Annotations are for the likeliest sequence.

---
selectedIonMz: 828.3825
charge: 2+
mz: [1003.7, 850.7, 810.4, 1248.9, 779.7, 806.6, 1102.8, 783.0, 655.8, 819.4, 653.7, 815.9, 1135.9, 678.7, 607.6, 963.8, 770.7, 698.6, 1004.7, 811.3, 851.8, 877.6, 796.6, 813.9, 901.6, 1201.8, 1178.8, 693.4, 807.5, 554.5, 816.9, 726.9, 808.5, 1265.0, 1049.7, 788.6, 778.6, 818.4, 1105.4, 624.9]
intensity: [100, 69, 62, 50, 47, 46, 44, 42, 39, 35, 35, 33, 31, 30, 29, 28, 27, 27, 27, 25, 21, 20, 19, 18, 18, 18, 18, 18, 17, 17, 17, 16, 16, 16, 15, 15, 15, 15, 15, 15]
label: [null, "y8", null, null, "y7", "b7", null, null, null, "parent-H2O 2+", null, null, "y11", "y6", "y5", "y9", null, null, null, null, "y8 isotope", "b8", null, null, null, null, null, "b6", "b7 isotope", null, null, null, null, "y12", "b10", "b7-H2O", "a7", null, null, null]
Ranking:
1) M[Oxidation]EDEGDIATAFTLAR: 99%
Mods: oxidation on M1 | Error: -0.2 ppm | Share of listed intensity explained: 39% | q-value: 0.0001 | From protein: ribose-phosphate diphosphokinase (SELMODRAFT_268420, D8SCN8) | Neutral mass: 1654.750 Da | Residues whose order the peaks leave open: M1-D3, G5-D6, F11-R15

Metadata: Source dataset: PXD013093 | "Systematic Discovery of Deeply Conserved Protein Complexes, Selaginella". Source species: Selaginella moellendorffii. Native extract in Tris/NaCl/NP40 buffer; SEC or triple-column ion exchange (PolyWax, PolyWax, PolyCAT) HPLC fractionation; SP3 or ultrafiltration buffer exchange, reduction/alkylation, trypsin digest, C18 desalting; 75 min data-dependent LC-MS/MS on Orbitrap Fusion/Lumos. Conditions of this sample: run type: fraction series; material: green tissue; extract: native protein extract, size exclusion chromatography; fraction: SEC fraction 20. The protease here was trypsin. Recorded on Orbitrap Fusion Lumos. Low-resolution MS/MS; allow 0.5 m/z on fragment masses.